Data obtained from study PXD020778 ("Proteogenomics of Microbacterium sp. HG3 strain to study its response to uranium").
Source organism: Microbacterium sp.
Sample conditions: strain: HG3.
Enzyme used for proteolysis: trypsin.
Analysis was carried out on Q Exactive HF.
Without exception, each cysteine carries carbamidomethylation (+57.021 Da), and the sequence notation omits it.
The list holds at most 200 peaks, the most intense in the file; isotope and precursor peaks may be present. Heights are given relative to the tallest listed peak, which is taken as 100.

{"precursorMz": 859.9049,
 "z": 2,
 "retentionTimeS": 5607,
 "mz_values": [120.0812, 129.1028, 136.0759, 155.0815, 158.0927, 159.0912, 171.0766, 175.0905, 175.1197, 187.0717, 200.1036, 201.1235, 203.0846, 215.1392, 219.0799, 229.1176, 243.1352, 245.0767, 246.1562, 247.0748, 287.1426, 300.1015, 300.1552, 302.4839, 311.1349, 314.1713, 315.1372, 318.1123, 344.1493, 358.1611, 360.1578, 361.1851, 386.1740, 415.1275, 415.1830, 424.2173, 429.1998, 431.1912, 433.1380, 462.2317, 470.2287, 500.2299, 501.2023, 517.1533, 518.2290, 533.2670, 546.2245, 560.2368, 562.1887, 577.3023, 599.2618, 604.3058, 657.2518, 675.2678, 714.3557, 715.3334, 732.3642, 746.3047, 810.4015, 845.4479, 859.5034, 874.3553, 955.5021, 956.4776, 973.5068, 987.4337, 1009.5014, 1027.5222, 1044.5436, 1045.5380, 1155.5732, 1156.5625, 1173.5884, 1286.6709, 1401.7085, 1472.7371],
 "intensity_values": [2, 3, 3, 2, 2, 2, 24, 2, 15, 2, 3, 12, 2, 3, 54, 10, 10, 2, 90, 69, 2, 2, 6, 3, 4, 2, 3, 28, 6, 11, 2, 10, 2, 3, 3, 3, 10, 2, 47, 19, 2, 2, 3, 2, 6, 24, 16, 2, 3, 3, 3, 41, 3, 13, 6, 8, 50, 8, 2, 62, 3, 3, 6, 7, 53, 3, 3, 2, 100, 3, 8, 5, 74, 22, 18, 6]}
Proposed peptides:
* DMADLEAQLQAATDAR (near certain)
Calculated monoisotopic mass: 1717.7941 Da
Error: +0.7 ppm
Cleavages seen: 14 of 15
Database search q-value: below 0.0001
Peak identities:
1044.5436 y10
246.1562 y2
1173.5884 y11
247.0748 b2
845.4479 y8
219.0799 a2
973.5068 y9
732.3642 y7
433.1380 b4
604.3058 y6
318.1123 b3
533.2670 y5
1286.6709 y12
462.2317 y4
1401.7085 y13
546.2245 b5
175.1197 y1
675.2678 b6
201.1235 int. DL-CO
358.1611 int. DLE
229.1176 int. DL
361.1851 y3
429.1998 int. ADLE
243.1352 int. LE
746.3047 b7
1155.5732 y11-H2O
715.3334 y7-NH3
956.4776 y9-NH3
714.3557 y7-H2O
1472.7371 y14
300.1552 int. ADL
955.5021 y9-H2O
518.2290 a5
1156.5625 y11-NH3
874.3553 b8
200.1036 int. AQ
215.1392 int. LE-CO
657.2518 b6-H2O
415.1275 b4-H2O
1045.5380 y10 13C
1027.5222 y10-NH3
158.0927 y1-NH3
203.0846 int. MA
300.1015 b3-H2O
314.1713 int. LEA
187.0717 int. AD
175.0905 int. MA-CO